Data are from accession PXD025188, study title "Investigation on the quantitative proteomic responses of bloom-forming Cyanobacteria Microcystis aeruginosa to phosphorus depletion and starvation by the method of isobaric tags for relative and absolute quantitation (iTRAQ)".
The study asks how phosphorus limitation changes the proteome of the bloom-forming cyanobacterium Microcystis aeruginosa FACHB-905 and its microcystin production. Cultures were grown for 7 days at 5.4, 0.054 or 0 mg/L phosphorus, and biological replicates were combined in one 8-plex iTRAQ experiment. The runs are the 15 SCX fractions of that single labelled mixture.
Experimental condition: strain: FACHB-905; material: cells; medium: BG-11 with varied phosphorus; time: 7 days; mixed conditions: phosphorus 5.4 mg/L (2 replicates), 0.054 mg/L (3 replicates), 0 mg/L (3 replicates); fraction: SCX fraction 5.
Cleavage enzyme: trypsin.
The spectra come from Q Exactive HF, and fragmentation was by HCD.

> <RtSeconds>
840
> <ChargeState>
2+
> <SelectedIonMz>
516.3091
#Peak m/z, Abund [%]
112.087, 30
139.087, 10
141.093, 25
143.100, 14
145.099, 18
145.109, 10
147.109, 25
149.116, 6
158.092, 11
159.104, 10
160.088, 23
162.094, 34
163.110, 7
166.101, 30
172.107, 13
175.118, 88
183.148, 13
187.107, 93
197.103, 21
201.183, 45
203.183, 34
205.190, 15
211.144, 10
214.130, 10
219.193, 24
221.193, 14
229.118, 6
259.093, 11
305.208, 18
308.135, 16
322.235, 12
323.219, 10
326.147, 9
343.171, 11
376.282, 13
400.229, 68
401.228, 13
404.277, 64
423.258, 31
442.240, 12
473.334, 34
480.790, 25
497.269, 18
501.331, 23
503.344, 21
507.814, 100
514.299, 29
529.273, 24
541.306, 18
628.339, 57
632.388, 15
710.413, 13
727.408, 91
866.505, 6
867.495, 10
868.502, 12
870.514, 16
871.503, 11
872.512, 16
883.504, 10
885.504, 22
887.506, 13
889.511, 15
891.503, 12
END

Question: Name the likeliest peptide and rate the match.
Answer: [+304.2054]-VVEGRPA 0.90

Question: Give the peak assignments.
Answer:
Imm-R-NH3 112.087
y(2) 187.107
int. EGR 343.171
a(1) 376.282
y(4) 400.229
b(1) 404.277
b(5)(2+) 423.258
int. VEGR 442.240
b(2) 503.344
y(5) 529.273
y(6) 628.339
b(3) 632.388